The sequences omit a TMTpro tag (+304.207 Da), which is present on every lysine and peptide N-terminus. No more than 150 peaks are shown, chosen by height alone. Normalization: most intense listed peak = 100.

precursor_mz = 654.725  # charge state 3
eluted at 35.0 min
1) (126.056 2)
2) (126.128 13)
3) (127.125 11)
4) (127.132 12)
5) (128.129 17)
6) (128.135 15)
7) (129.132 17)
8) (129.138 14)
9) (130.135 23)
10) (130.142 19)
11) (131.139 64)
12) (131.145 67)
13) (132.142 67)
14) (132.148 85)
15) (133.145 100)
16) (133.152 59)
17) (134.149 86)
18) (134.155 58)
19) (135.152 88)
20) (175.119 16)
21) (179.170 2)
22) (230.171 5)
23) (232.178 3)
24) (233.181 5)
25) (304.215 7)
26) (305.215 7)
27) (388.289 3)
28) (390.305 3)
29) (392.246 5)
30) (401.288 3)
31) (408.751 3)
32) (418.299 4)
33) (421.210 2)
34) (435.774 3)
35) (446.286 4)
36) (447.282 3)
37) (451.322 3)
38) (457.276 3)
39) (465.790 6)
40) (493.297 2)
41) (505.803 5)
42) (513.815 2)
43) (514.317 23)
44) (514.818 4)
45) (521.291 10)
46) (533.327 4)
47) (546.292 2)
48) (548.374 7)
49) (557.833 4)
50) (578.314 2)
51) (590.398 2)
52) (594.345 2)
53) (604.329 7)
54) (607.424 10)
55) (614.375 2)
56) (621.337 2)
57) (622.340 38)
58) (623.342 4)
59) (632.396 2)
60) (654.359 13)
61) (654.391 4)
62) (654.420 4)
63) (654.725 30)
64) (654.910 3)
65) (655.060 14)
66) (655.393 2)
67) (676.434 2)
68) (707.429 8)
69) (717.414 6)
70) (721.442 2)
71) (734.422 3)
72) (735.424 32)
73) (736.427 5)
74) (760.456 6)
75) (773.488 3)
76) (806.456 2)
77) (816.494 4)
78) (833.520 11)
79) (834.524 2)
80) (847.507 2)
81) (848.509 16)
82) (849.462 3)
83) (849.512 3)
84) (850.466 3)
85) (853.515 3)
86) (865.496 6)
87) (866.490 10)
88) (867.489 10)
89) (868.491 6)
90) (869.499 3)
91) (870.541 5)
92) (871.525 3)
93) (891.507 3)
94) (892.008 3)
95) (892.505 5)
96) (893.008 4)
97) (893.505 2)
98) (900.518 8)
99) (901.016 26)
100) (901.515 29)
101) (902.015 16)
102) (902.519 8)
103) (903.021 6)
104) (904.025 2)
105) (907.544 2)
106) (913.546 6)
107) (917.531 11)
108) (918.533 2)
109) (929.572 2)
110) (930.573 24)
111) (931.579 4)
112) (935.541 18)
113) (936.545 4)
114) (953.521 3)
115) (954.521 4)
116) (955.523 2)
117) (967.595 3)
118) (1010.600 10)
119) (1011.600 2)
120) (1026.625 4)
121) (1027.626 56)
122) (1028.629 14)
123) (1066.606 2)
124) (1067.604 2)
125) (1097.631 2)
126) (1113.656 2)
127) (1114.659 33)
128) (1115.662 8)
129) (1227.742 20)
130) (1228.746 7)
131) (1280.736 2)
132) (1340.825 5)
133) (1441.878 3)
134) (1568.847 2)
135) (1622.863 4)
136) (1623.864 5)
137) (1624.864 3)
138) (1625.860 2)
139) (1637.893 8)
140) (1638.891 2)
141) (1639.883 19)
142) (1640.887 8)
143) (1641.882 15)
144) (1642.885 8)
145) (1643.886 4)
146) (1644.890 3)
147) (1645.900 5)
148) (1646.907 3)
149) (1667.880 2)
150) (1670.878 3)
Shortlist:
#1 SETILSPPPEKR - 0.99
Mods: only the fixed ones; Chemical formula: C75[13C]14H150N18[15N]4O26; Matched intensity: 77%; Bonds covered: 10 of 11; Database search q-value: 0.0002; Protein match: Core histone macro-H2A.2 (Macroh2a2, Q8CCK0); Organism: Mus musculus; Observed mass: 1961.153 Da
Labelled peaks: reporter ion = 126.13, reporter ion = 127.13, reporter ion = 127.13, reporter ion = 128.13, reporter ion = 128.14, reporter ion = 129.13, reporter ion = 129.14, reporter ion = 130.14, reporter ion = 130.14, reporter ion = 131.14, reporter ion = 131.15, reporter ion = 132.14, reporter ion = 132.15, reporter ion = 133.15, reporter ion = 133.15, reporter ion = 134.15, reporter ion = 134.16, reporter ion = 135.15, y1 = 175.12, y2++ = 304.22, tag ion = 305.22, b1 = 392.25, y4-NH3++ = 408.75, internal PPPE = 421.21, y5-NH3++ = 457.28, y5++ = 465.79, a2 = 493.30, y6-NH3++ = 505.80, y6++ = 514.32, y6++ isotope = 514.82, b2 = 521.29, y7++ = 557.83, y2-NH3 = 590.40, a3 = 594.35, b3-H2O = 604.33, y2 = 607.42, y8++ = 614.38, b3 = 622.34, b3 isotope = 623.34, prec+++ = 654.73, prec+++ isotope = 655.06, prec+++ 2nd isotope = 655.39, a4 = 707.43, b4-H2O = 717.41, y10++ = 721.44, b4 = 735.42, b4 isotope = 736.43, y4-NH3 = 816.49, y4 = 833.52, y4 isotope = 834.52, b5 = 848.51, b5 isotope = 849.51, internal PPPEK = 853.52, a6 = 907.54, y5-NH3 = 913.55, b6-H2O = 917.53, b6-H2O isotope = 918.53, y5 = 930.57, y5 isotope = 931.58, b6 = 935.54, b6 isotope = 936.55, y6-NH3 = 1010.60, y6-NH3 isotope = 1011.60, y6 = 1027.63, y6 isotope = 1028.63, y7-NH3 = 1097.63, y7 = 1114.66, y7 isotope = 1115.66, y8 = 1227.74, y8 isotope = 1228.75, y9 = 1340.83, y10 = 1441.88

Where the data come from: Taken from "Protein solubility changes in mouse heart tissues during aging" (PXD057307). Sample from Mus musculus. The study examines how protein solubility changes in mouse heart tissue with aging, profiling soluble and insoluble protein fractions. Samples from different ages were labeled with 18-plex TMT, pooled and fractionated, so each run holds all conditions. The sample: material: heart tissue; fraction: 40. Proteins were digested with trypsin. Acquisition details: instrument Q Exactive HF, fragmentation HCD.